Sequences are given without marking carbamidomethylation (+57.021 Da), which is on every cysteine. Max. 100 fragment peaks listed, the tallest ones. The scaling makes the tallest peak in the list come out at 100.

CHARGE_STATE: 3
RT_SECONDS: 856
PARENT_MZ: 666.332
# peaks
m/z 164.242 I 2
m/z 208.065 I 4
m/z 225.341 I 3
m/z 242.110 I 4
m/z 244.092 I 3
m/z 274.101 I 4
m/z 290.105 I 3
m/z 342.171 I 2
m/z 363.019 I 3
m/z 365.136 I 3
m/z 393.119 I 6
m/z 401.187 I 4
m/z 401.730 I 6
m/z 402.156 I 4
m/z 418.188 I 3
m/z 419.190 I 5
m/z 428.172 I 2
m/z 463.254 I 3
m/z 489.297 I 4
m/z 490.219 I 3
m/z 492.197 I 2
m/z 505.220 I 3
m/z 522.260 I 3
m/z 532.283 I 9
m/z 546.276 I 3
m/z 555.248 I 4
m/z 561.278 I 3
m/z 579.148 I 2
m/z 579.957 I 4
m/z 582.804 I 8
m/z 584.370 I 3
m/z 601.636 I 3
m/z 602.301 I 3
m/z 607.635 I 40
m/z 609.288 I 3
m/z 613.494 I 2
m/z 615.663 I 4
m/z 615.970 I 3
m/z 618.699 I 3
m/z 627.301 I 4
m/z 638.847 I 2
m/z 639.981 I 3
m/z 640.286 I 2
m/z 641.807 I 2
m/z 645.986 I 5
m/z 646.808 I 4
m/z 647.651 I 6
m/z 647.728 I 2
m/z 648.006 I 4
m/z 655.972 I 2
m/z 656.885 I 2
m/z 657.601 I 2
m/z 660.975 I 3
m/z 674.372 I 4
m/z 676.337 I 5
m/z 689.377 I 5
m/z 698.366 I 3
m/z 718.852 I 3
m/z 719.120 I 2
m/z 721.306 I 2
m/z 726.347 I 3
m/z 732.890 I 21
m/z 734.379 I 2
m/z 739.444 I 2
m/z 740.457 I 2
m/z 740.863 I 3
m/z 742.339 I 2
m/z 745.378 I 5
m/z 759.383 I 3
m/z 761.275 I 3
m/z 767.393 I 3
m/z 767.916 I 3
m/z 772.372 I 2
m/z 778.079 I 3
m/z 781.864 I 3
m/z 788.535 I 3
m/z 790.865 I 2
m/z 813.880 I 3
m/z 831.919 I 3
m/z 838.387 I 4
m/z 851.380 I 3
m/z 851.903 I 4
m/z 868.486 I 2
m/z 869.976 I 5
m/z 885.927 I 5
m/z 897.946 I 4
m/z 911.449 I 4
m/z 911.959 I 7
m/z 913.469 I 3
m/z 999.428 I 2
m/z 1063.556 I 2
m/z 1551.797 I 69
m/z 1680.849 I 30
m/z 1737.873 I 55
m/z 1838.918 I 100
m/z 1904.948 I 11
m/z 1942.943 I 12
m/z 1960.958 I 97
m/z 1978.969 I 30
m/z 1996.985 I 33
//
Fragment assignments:
1838.918: y17
1551.797: y14
1737.873: y16
1996.985: precursor
1680.849: y15
732.890: y13++
689.377: y12++
274.101: GES internal
242.110: b3-H2O
911.449: y17-NH3++
489.297: y4
463.254: y8++
584.370: y5-H2O
831.919: y15-H2O++
767.393: y14-H2O++
868.486: y7
638.847: y11++
721.306: b8
428.172: b5-H2O
739.444: y6
Peptide candidates:
1. GTTGESSTLTHGEHLQTIK (very strong)
PTMs: none
Molecular formula: C83H137N25O32
Monoisotopic mass: 1995.9861 Da
Share of listed intensity explained: 44%
Bonds covered: 11 of 18
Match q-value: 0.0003
Precursor neutral mass: 1995.974 Da
Termini: one end was not made by the enzyme
Order not shown by the fragments: G1-T2, L9-H11, H14-L15, Q16-K19

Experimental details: The sample was digested using trypsin.